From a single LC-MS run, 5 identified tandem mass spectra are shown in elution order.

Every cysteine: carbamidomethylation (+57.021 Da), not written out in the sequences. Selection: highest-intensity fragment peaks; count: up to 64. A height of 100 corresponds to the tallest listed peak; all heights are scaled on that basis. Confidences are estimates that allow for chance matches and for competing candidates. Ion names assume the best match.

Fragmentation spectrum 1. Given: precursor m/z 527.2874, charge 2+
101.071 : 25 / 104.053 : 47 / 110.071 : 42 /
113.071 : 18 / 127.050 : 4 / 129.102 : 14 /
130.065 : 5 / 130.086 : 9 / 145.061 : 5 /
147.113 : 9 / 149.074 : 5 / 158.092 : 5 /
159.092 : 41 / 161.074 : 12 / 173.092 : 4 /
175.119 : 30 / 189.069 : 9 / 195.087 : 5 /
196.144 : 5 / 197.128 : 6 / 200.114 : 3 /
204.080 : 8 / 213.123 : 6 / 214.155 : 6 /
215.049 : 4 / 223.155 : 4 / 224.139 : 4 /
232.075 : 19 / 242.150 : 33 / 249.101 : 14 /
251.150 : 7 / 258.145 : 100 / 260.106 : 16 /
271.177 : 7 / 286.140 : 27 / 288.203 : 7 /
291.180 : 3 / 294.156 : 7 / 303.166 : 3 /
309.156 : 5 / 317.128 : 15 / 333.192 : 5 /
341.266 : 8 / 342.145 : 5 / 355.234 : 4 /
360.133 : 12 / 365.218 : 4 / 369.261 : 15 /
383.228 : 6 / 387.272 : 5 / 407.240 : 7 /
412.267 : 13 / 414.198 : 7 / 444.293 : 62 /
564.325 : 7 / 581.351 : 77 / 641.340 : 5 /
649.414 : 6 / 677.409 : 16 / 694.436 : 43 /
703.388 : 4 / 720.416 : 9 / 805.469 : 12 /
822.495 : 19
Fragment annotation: 101.071: immonium Q | 104.053: immonium M | 110.071: immonium H | 158.092: y_1-NH3 | 175.119: y_1 | 195.087: internal-HG | 204.080: a_2 | 214.155: internal-QL-CO | 223.155: internal-LH-CO | 232.075: b_2 | 242.150: internal-QL | 251.150: internal-LH | 260.106: internal-MQ | 271.177: y_2-NH3 | 288.203: y_2 | 291.180: y_5 2+ | 294.156: internal-HGV | 360.133: b_3 | 369.261: y_3-H2O | 387.272: y_3 | 407.240: internal-LHGV | 444.293: y_4 | 564.325: y_5-NH3 | 581.351: y_5 | 677.409: y_6-NH3 | 694.436: y_6 | 805.469: y_7-NH3 | 822.495: y_7
Sequence: (carb)-GMQLHGVLR
ID confidence: confident, 99%
Mass error: +5.0 ppm | Protein match: Extended synaptotagmin-1 (ESYT1, Q9BSJ8) | Residues the ladder does not order: G1-M2

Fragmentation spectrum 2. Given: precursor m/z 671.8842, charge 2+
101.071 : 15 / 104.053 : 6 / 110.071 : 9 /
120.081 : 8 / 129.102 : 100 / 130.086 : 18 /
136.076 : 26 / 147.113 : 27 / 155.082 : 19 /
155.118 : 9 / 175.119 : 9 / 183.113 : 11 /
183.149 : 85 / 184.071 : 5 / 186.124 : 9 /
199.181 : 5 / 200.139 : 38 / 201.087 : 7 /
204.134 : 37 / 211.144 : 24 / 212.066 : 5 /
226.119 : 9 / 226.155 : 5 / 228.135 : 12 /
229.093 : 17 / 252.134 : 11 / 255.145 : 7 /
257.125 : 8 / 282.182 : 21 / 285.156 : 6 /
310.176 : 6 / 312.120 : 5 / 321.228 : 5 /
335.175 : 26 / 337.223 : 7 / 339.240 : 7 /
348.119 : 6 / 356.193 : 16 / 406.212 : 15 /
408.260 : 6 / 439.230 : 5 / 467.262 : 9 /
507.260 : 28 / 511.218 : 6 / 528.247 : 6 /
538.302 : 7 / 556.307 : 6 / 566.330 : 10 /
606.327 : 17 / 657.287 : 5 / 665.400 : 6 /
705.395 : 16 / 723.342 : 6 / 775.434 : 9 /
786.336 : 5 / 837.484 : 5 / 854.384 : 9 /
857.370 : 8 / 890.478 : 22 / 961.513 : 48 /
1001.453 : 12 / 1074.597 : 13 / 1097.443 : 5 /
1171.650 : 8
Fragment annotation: 101.071: immonium Q | 104.053: immonium M | 129.102: y_1-H2O | 130.086: y_1-NH3 | 147.113: y_1 | 186.124: y_2-H2O | 204.134: y_2 | 252.134: b_2-NH3 | 257.125: internal-AGQ | 282.182: internal-PIA | 285.156: internal-GQV | 335.175: y_3 | 356.193: internal-AGQV | 406.212: y_4 | 467.262: internal-PIAGQ | 507.260: y_5 | 566.330: internal-PIAGQV | 606.327: y_6 | 705.395: y_7 | 890.478: y_9 | 961.513: y_10 | 1074.597: y_11 | 1171.650: y_12
Sequence: (carb)-KPIAGQVVTAMGK
ID confidence: confident, 99%
Mass error: +7.4 ppm | Protein match: Paxillin (PXN, P49023) | Residues the ladder does not order: G5-Q6

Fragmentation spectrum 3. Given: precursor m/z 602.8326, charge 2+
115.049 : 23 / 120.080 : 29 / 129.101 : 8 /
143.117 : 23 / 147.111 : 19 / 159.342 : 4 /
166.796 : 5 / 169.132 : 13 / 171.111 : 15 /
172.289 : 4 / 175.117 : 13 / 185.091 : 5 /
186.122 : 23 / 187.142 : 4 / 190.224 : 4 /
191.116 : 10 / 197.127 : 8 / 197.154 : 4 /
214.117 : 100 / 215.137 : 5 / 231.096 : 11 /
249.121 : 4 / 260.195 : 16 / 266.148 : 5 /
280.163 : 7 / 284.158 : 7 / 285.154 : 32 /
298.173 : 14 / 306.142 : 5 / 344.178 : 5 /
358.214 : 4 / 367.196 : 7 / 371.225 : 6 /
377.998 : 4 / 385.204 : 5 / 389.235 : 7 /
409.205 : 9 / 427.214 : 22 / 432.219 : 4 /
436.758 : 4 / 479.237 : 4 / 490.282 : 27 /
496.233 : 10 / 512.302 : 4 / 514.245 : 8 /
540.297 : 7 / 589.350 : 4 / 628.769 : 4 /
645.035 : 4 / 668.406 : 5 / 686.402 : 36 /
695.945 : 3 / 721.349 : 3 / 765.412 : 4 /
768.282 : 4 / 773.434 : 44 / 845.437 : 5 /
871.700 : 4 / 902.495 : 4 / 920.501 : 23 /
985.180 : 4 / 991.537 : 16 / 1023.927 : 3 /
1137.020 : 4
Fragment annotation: 115.049: b_1 | 120.080: immonium F | 129.101: y_1-H2O | 143.117: internal-VA-CO | 147.111: y_1 | 169.132: internal-PV-CO | 171.111: internal-VA | 185.091: internal-SP | 186.122: a_2 | 197.127: internal-PV | 214.117: b_2 | 231.096: internal-TE | 260.195: y_2 | 266.148: internal-SPV-H2O | 280.163: internal-PVT-H2O | 284.158: internal-SPV | 285.154: b_3 | 298.173: internal-PVT | 306.142: internal-AFS | 344.178: internal-TEL | 371.225: y_3-H2O | 385.204: internal-SPVT | 389.235: y_3 | 427.214: internal-PVTE | 432.219: b_4 | 490.282: y_4 | 540.297: internal-PVTEL | 589.350: y_5 | 686.402: y_6 | 773.434: y_7 | 902.495: y_8-H2O | 920.501: y_8 | 991.537: y_9
Sequence: (carb)-AVAFSPVTELK
ID confidence: confident, 99%
Mass error: +0.6 ppm | Protein match: ATP-dependent 6-phosphofructokinase, liver type (PFKL, P17858) | Residues the ladder does not order: none

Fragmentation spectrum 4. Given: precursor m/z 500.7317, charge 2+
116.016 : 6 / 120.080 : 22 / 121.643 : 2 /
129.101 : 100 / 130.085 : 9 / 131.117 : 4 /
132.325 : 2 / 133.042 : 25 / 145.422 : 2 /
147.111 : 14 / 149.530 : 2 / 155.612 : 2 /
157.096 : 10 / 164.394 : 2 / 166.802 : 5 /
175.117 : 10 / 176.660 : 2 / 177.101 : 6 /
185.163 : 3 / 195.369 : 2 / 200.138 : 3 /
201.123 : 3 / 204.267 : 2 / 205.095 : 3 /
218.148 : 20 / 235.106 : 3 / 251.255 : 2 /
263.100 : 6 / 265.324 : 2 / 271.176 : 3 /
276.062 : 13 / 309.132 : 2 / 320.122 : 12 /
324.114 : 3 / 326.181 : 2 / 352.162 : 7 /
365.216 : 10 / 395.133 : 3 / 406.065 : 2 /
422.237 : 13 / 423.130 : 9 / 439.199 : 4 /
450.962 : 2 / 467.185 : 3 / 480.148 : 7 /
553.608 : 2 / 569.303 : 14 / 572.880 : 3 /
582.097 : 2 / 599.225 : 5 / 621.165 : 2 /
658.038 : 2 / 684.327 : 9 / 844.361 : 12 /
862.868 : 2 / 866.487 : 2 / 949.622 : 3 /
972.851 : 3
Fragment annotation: 120.080: immonium F | 129.101: a_1 | 130.085: y_1-NH3 | 133.042: immonium C(cam) | 147.111: y_1 | 157.096: b_1 | 177.101: internal-FG-CO | 200.138: y_2-H2O | 201.123: y_2-NH3 | 205.095: internal-FG | 218.148: y_2 | 235.106: internal-DF-CO | 263.100: internal-DF | 276.062: internal-CD | 320.122: internal-DFG | 352.162: internal-FGF | 365.216: y_3 | 422.237: y_4 | 423.130: internal-CDF | 480.148: internal-CDFG | 569.303: y_5 | 684.327: y_6 | 844.361: y_7
Sequence: (carb)-ICDFGFAK
ID confidence: fairly confident, 90%
Competing matches: (carb)-LCDFGFAK [doubtful, 10%]
These differ only by I and L, which have the same mass.
Mass error: +0.4 ppm | Residues the ladder does not order: none

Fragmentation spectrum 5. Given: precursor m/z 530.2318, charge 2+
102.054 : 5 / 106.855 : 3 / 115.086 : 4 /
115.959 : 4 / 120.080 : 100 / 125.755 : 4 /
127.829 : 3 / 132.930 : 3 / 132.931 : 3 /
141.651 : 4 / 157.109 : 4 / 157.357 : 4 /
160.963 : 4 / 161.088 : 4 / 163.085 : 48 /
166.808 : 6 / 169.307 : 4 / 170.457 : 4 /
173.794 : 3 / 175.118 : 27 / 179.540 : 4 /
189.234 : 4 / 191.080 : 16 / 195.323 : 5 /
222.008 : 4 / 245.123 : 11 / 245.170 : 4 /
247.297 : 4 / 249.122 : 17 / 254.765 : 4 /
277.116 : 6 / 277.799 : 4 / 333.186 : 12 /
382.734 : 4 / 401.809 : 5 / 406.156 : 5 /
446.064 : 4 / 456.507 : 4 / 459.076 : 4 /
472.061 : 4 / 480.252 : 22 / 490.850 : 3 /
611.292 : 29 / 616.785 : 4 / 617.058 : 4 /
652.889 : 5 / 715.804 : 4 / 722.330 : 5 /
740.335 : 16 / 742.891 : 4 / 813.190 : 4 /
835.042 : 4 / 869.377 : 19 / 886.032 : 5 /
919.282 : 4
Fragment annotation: 102.054: immonium E | 120.080: immonium F | 157.109: y_1-H2O | 163.085: a_1 | 175.118: y_1 | 191.080: b_1 | 245.123: y_2-NH3 | 333.186: y_3 | 480.252: y_4 | 611.292: y_5 | 722.330: y_6-H2O | 740.335: y_6 | 869.377: y_7
Sequence: (carb)-FEEMFASR
ID confidence: confident, 99%
Mass error: -0.1 ppm | Residues the ladder does not order: A6-S7

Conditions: The sample originates from Homo sapiens. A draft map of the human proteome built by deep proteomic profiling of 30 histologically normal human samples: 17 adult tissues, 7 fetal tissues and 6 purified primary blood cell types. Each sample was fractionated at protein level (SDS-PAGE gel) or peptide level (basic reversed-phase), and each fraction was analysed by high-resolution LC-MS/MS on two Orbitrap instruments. Experimental condition: clinical group: histologically normal; time: adult; material: CD4+ T cells; extract: basic reversed-phase peptide fractionation; method: basic reversed-phase fractionation, LTQ Orbitrap Velos; fraction: 24. The protease used was trypsin. Fragmented using HCD.